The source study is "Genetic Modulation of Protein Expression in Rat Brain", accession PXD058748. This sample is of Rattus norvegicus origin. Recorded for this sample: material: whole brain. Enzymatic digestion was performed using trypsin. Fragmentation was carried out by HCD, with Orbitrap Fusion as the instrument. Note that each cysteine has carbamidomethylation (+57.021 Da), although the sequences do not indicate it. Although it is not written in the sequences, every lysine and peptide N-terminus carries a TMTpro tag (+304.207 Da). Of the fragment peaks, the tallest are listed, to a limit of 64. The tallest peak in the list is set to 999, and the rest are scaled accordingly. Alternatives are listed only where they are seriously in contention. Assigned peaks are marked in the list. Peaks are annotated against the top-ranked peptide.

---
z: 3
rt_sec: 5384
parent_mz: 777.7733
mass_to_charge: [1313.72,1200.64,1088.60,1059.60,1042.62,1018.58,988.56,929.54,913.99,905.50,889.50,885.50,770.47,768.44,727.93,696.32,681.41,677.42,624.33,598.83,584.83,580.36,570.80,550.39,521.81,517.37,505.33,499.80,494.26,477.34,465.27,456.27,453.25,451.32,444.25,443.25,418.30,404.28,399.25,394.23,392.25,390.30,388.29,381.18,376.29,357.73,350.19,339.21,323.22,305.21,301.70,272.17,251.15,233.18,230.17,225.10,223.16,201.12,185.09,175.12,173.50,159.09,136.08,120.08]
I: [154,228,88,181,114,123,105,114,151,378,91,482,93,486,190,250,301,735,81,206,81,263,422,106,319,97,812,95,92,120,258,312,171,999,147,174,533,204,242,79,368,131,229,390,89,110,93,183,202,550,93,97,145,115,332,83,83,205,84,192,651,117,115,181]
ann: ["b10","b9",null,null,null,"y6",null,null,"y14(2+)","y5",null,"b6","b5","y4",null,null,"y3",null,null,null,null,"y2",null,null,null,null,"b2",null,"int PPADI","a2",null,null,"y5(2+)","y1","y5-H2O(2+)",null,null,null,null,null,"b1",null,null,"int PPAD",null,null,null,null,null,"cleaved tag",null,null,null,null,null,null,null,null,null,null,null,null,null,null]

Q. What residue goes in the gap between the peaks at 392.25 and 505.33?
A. A residue mass of 113.08, that of leucine or isoleucine (L/I), matches the observed gap of 113.08.

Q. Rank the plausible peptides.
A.
- SLPPADISDIIHSTEK | 99%

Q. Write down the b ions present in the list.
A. b1, b2, b5, b6, b9 and b10.

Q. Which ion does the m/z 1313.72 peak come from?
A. Peak at m/z 1313.72, assigned b10: the first 10 residues (SLPPADISDI), charge 1+.

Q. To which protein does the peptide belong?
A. RCR-type E3 ubiquitin transferase (Mycbp2, A0A8I6A2N3), residues 4269 to 4284.